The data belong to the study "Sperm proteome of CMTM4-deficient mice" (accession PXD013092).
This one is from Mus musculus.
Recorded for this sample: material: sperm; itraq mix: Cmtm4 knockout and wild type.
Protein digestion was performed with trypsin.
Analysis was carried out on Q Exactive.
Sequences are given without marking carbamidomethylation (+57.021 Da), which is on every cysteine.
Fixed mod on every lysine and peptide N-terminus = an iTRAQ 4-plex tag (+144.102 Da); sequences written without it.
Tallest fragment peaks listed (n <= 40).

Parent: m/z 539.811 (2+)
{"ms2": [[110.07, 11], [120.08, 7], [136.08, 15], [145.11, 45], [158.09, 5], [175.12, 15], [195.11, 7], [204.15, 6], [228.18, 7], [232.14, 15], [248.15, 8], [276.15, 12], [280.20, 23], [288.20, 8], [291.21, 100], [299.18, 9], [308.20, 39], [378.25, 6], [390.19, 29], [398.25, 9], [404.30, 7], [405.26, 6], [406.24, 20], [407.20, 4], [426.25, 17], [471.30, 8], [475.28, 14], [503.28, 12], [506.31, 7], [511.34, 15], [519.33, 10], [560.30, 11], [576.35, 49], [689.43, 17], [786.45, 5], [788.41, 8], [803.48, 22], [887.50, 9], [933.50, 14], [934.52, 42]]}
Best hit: MNIGLDK - near certain, 99%
Modified residues: only the fixed ones; Theoretical neutral mass: 1077.6096 Da; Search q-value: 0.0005; Protein: Dynein axonemal heavy chain 8 (Dnah8, Q91XQ0); Precursor neutral mass: 1077.607 Da
Peak labels: 145.11 (intact tag), 248.15 (a1), 276.15 (b1), 291.21 (y1), 390.19 (b2), 406.24 (y2), 475.28 (a3), 503.28 (b3), 519.33 (y3), 560.30 (b4), 576.35 (y4), 689.43 (y5), 786.45 (y6-NH3), 788.41 (b6), 803.48 (y6)